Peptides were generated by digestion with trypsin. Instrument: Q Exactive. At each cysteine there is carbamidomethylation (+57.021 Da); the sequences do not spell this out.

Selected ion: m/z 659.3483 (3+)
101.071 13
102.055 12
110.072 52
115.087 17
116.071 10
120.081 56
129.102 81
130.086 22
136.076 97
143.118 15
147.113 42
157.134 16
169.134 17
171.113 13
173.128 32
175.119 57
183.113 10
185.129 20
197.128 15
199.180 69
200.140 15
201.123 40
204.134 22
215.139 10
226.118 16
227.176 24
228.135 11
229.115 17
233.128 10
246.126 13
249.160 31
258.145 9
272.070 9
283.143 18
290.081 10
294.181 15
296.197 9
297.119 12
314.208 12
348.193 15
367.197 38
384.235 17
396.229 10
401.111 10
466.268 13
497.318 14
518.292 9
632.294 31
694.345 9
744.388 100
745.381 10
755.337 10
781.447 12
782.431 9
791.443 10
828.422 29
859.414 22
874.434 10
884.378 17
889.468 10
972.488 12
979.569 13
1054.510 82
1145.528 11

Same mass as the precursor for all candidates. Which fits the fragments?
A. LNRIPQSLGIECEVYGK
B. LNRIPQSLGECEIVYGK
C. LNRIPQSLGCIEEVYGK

Candidate A: LNRIPQSLGIECEVYGK. Number of matched b and y ions: 11 for A, 9 for B and 9 for C.

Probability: 0.99
Interpreted peaks:
* 101.071 = immonium Q
* 102.055 = immonium E
* 129.102 = y1-H2O
* 130.086 = y1-NH3
* 136.076 = immonium Y
* 147.113 = y1
* 200.140 = a2
* 204.134 = y2
* 228.135 = b2
* 249.160 = b4++
* 258.145 = int SLG
* 367.197 = y3
* 384.235 = b3
* 396.229 = b7-H2O++
* 466.268 = y4
* 497.318 = b4
* 755.337 = y6
* 791.443 = b7-H2O
* 884.378 = y7
* 979.569 = b9